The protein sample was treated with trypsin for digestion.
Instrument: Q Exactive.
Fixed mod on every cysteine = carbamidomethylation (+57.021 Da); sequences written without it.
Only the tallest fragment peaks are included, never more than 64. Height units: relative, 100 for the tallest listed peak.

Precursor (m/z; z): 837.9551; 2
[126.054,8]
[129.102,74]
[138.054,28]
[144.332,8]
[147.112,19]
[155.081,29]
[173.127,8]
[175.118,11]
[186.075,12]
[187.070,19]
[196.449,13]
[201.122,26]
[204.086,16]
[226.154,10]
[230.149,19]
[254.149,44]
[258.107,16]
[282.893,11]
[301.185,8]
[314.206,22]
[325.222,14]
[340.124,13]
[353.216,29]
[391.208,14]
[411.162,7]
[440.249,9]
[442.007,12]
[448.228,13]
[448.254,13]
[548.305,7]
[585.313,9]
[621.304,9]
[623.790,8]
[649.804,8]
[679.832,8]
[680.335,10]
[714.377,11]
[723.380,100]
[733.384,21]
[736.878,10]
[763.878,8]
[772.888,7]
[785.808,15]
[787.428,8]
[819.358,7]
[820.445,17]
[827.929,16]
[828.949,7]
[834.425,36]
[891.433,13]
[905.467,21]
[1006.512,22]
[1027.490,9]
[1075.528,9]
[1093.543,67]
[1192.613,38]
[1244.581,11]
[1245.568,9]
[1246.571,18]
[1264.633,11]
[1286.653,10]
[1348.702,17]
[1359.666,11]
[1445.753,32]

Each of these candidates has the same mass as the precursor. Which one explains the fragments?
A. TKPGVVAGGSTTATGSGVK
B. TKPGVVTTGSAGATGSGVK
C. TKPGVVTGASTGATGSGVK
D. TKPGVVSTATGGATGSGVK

The answer is TKPGVVSTATGGATGSGVK, option D. Matched b and y ions by option: 9 for A, 10 for B, 9 for C and 13 for D.

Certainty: very strong, 99%
Explained peaks: 723.380 (y17++); 129.102 (y1-H2O); 1093.543 (y13); 254.149 (internal PGV); 1192.613 (y14); 834.425 (y10); 1445.753 (y17); 353.216 (internal PGVV); 1006.512 (y12); 905.467 (y11); 733.384 (y9); 230.149 (b2); 147.112 (y1); 1348.702 (y16); 714.377 (y17-H2O++); 440.249 (internal PGVVS); 1075.528 (y13-H2O); 787.428 (y18++); 548.305 (y6); 828.949 (parent-H2O++)